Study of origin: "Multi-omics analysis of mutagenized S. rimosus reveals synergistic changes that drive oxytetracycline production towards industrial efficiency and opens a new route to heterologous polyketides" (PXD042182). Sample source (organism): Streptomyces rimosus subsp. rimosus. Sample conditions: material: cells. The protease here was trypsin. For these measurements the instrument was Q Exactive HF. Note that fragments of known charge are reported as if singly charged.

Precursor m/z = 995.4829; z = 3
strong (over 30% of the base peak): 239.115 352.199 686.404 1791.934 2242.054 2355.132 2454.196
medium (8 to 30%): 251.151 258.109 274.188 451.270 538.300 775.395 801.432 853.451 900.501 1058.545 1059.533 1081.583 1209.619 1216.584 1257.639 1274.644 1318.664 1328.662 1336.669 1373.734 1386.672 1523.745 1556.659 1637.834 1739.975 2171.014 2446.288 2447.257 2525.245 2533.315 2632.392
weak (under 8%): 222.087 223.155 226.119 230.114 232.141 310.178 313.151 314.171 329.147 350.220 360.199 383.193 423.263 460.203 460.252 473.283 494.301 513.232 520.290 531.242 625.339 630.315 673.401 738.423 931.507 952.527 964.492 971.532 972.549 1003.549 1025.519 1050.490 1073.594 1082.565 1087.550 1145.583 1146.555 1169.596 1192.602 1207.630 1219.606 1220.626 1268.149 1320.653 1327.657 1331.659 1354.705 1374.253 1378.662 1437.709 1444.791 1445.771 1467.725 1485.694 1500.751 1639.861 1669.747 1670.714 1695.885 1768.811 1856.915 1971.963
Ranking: {"TTQEAVLAAEDRDFYSESAVDPVAMLR": "secure"}
Modifications: none | Calculated monoisotopic mass: 2983.4233 Da | Source protein: Penicillin-binding protein 1A (ponA4, A0ABY3Z6I2) | Organism: Streptomyces rimosus | Order not shown by the fragments: T1-Q3, E10-F14, S16-S18, P22-R27
Interpreted peaks: b3-H2O = 313.151; int QEA = 329.147; int AVDP = 383.193; b4 = 460.203; b5-H2O = 513.232; b5 = 531.242; b6 = 630.315; y6 = 686.404; y7 = 801.432; y8 = 900.501; y9 = 971.532; y18^2 = 1050.490; y11-H2O = 1169.596; y12 = 1274.644; y24^2 = 1327.657; y13 = 1437.709; y19 = 2171.014; y20 = 2242.054; y21 = 2355.132; y22 = 2454.196; y23 = 2525.245